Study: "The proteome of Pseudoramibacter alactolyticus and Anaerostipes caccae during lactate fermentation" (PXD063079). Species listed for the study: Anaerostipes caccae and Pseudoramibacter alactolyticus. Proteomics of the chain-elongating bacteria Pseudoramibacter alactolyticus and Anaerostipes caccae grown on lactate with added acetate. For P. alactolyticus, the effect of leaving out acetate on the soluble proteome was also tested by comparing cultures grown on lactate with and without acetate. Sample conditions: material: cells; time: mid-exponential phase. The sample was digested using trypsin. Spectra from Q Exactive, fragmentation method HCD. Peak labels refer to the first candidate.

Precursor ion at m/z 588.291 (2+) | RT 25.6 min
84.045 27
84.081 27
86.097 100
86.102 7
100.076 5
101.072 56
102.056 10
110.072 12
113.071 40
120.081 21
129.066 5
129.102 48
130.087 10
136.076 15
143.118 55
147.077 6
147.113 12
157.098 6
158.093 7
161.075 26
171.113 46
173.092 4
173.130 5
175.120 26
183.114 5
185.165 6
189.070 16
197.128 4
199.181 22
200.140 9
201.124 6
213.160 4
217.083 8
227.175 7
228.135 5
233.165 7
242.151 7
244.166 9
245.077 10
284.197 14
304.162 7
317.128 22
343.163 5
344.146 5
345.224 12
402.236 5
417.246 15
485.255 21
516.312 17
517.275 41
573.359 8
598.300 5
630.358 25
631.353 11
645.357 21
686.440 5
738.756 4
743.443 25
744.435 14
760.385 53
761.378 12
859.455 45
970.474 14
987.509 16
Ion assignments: y1 (175.12), y2 (304.16), y3 (417.25), y4 (516.31), y5 (645.36), y6 (760.39), y7 (859.46), y8 (987.51), b2 (189.07), b3 (317.13), y1-17 (158.09), y8-17 (970.47), y8-18(2+) (485.26), a2 (161.08), internal QVD (343.16), internal VDE (344.15), Imm-E-18 (84.05), Imm-L/I (86.10), Imm-Q (101.07), Imm-E (102.06)
Candidate: GMQVDEVIER [very strong]
Molecular formula: C48H82N14O18S
Calculated monoisotopic mass: 1174.5652 Da
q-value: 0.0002
Source protein: ribonucleoside-diphosphate reductase (ANACAC_02843, B0MH81)
Position in protein: 44-53
Residues whose order the peaks leave open: G1-M2